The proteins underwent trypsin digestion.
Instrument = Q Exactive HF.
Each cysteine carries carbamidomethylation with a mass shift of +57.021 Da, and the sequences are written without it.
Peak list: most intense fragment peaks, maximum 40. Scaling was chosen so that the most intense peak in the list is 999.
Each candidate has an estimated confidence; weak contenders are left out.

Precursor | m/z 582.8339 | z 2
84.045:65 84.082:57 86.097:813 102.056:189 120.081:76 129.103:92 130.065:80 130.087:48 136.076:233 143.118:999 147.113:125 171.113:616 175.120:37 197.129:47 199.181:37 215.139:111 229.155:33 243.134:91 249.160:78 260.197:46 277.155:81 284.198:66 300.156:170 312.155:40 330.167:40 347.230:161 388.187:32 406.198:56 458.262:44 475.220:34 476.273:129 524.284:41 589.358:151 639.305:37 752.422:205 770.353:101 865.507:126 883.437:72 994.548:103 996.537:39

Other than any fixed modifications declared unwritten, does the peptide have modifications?
No, nothing to report.

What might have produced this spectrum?
GLELYLESLK
Estimated confidence: firm

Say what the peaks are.
a(2) at 143.12, Imm-L/I at 86.10, b(2) at 171.11, Imm-Y at 136.08, y(6) at 752.42, Imm-E at 102.06, b(3) at 300.16, y(3) at 347.23, y(5) at 589.36, y(4) at 476.27, y(7) at 865.51, y(1) at 147.11, internal LE-CO at 215.14, y(8) at 994.55, y(1)-H2O at 129.10, internal LE at 243.13, internal LY at 277.16, internal LY-CO at 249.16, Imm-E-H2O at 84.05, Imm-K-NH3 at 84.08, internal ELY at 406.20, y(1)-NH3 at 130.09, y(2) at 260.20, y(4)-H2O at 458.26, internal LES-H2O at 312.16, internal LES at 330.17, internal ELY-H2O at 388.19

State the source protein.
Enoyl-CoA delta isomerase 1, mitochondrial (HERILL_LOCUS9282, A0A7R8UTN2, Hermetia illucens), residues 283 to 292.

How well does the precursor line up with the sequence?
Calculation gives m/z 582.8292, hence an error of +8.1 ppm.